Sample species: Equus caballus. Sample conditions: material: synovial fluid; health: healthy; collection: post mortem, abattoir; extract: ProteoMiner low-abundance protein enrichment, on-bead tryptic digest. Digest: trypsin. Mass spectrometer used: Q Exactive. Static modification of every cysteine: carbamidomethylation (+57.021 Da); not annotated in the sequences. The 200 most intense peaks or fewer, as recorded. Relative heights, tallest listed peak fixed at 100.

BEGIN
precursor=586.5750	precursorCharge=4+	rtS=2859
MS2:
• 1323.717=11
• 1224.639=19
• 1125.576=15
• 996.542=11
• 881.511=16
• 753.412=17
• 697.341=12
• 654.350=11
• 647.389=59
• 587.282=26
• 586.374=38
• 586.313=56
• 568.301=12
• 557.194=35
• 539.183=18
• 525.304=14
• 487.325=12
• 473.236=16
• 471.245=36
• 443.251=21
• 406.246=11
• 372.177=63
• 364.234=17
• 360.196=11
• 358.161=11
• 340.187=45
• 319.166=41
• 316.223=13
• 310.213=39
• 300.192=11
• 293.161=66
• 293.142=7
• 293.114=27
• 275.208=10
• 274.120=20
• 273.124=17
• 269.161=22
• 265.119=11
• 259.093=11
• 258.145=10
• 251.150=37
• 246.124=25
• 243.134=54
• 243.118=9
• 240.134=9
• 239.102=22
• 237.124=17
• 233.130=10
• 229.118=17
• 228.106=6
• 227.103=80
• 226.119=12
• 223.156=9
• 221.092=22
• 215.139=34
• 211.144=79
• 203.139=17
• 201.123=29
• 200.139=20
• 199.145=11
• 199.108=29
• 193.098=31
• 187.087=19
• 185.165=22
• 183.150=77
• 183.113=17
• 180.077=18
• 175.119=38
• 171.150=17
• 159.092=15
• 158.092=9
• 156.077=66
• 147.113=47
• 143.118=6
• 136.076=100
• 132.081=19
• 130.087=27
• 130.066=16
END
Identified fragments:
147.113,y1
275.208,y2
525.304,y4
654.350,y5
753.412,y6
881.511,y7
996.542,y8
1125.576,y9
1224.639,y10
1323.717,y11
243.134,b2
372.177,b3
471.245,b4
568.301,b5
697.341,b6
130.087,y1-17
319.166,y5-17^2+
215.139,a2
443.251,a4
310.213,int PLV
340.187,int PEL
358.161,int EEV
136.076,imm Y
ID: IEEVPELPLVVEDKVESYKK - 99%
Molecular formula: C107H175N23O35
Calculated monoisotopic mass: 2342.2621 Da
Precursor error: +3.8 ppm
Explained intensity: 33%
Backbone bonds with an ion: 15 of 19
Observed mass: 2342.271 Da